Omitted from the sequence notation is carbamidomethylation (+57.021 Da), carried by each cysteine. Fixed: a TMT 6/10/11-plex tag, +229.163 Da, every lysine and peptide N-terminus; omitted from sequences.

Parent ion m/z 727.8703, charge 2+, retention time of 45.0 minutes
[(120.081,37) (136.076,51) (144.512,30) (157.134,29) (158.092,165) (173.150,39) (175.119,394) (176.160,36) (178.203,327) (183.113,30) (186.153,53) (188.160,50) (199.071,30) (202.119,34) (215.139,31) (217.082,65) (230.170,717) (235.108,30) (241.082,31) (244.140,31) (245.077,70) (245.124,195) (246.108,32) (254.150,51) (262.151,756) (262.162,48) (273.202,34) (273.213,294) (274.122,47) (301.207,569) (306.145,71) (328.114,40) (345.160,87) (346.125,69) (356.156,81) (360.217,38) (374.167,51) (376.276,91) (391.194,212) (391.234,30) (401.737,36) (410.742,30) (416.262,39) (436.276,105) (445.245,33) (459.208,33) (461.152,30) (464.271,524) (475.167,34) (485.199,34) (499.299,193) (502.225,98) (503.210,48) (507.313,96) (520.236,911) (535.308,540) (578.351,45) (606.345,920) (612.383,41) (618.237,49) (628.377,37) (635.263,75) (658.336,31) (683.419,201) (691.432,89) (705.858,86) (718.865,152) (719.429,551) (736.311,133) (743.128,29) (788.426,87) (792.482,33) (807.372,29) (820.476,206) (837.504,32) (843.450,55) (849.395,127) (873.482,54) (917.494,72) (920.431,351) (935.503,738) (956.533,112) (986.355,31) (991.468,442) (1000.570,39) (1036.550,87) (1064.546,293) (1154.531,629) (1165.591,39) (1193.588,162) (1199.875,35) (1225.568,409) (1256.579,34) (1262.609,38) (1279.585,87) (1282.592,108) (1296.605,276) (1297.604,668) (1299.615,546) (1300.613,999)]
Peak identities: y1 (175.12); y2 (262.15); y3 (391.19); y4 (520.24); y5 (635.26); y6 (736.31); y7 (849.40); y8 (920.43); y9 (991.47); y10 (1154.53); b1 (301.21); b2 (464.27); b3 (535.31); b4 (606.35); b5 (719.43); b6 (820.48); b7 (935.50); b8 (1064.55); b9 (1193.59); y1-NH3 (158.09); y2-H2O (244.14); y2-NH3 (245.12); y3-NH3 (374.17); y4-H2O (502.23); y4-NH3 (503.21); y5-NH3 (618.24); b7-H2O (917.49); b10-H2O (1262.61); a1 (273.21); a2 (436.28); a3 (507.31); a4 (578.35); a5 (691.43); a6 (792.48); a8 (1036.55); a9 (1165.59); precursor-H2O^2 (718.87); int. TD-H2O (199.07); int. LT (215.14); int. TD (217.08); int. YA (235.11); int. DE (245.08); int. YAA (306.15); int. TDE-H2O (328.11); int. TDE (346.13); int. LTDE (459.21); int. DEES (461.15); int. TDEE (475.17); imm. Y (136.08); tag ion (230.17)
Matches:
- AYAALTDEESR: 0.99
PTMs: only the fixed ones | Molecular formula: C59[13C]4H100N15[15N]O23 | Precursor mass error: +0.6 ppm | Intensity explained: 67% | Backbone bonds with an ion: 10 of 10 | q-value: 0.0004 | From protein: Translocation protein SEC63 homolog (Sec63, Q8VHE0) | Protein positions: 148-158

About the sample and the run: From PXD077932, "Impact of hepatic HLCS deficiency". Sample organism: Mus musculus. Recorded for this sample: run type: fraction series; material: liver; genotype: Hlcs floxed; time: 24 h fasted; tmt mix: eGFP-injected control and iCre-injected Hlcs liver knockout; fraction: 23. For digestion, trypsin was used. MS2 spectra: HCD, acquired on Orbitrap Fusion Lumos.